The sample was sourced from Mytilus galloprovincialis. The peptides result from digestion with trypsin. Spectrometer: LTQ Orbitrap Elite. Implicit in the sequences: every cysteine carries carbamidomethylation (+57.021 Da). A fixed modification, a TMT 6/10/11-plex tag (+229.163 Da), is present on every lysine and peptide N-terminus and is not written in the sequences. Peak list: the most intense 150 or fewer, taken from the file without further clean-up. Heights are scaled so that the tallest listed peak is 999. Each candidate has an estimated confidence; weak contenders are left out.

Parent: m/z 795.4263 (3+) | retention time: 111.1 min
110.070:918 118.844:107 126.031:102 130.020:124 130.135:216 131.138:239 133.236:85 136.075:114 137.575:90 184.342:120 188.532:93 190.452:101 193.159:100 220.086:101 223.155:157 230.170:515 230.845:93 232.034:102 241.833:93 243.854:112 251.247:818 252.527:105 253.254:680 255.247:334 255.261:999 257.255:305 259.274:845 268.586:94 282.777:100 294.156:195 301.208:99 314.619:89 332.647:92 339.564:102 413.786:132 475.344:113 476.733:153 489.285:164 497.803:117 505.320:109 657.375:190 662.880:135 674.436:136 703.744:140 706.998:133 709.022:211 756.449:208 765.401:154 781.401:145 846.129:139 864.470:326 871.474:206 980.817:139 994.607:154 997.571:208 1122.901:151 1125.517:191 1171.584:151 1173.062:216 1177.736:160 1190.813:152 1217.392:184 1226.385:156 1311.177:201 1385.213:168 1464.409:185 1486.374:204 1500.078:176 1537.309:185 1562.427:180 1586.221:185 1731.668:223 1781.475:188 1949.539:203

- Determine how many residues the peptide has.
  The peptide is 18 residues long.

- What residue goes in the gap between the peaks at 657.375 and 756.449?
  It works out to 99.074, which fits valine (V) (residue mass 99.068).

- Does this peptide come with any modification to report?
  Modifications to report: none.

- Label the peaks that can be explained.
  505.32 -> y2+, 765.40 -> y4+, 864.47 -> y5+, 301.21 -> b1+, 489.29 -> b3+, 657.38 -> b5+, 756.45 -> b6+, 871.47 -> b7+, 1171.58 -> b10+, 110.07 -> imm(H), 230.17 -> intact tag, 130.14 -> tag reporter, 131.14 -> tag reporter

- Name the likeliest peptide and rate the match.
  ASTPAVDQDGVHIVMEEK (99%)

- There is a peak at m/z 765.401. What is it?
  m/z 765.401: y4+, the last 4 residues (MEEK), charge 1+.